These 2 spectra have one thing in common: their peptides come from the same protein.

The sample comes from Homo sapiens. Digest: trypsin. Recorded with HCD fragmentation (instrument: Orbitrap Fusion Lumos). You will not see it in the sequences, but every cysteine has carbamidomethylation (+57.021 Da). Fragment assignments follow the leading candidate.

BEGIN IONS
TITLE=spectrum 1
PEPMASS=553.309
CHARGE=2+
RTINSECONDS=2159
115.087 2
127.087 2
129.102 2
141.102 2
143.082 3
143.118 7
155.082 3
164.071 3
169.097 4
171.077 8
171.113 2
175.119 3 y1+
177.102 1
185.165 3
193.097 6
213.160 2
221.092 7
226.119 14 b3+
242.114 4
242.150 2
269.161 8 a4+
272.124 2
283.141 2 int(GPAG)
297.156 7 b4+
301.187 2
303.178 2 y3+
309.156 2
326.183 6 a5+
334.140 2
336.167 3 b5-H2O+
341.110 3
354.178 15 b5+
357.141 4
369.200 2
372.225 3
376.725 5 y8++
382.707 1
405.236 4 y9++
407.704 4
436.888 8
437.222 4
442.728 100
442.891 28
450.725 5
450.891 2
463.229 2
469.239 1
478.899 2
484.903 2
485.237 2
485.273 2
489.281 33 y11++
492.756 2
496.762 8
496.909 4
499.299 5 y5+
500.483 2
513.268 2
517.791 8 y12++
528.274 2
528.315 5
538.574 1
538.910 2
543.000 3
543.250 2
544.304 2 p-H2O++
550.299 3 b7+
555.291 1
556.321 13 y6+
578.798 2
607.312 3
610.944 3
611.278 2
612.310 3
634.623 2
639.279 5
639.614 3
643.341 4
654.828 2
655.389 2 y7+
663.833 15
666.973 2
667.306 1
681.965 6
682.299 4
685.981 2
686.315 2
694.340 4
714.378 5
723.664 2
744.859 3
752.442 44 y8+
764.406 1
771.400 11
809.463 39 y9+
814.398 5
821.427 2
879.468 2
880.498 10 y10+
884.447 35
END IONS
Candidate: AGPAGPVGPVGAR
Chance of being right: 99%
Runners-up: none in contention

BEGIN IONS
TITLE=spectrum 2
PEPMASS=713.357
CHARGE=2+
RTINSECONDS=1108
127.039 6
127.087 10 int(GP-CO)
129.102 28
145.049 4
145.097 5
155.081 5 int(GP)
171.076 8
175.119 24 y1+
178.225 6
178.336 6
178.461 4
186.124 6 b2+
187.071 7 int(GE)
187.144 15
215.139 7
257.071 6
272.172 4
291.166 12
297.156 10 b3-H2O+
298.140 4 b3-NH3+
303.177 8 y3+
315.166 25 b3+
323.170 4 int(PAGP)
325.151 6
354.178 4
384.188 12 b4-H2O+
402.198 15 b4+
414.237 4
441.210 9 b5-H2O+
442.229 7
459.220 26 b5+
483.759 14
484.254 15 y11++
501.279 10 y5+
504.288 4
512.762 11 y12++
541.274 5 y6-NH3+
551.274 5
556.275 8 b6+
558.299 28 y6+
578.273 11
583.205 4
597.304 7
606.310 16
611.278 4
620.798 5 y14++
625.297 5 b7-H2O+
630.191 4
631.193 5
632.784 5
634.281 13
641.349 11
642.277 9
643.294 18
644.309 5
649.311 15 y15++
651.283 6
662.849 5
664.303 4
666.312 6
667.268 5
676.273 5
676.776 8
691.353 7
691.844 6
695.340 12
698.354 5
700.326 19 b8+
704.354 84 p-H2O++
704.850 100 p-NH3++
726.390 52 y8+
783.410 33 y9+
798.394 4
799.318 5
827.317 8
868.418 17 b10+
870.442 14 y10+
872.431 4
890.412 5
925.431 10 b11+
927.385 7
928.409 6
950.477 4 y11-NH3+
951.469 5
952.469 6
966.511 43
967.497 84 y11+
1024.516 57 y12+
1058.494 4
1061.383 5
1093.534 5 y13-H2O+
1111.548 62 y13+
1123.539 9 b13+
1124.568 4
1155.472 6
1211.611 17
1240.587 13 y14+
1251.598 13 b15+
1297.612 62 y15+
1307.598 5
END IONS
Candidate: KGESGPSGPAGPTGAR
Chance of being right: 99%
Runners-up: none in contention

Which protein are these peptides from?
Collagen alpha-1(I) chain (COL1A1, P02452).

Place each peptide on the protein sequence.
KGESGPSGPAGPTGAR (781-796), AGPAGPVGPVGAR (1072-1084).

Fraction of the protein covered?
Sequence coverage is 2% (29 of 1464 residues).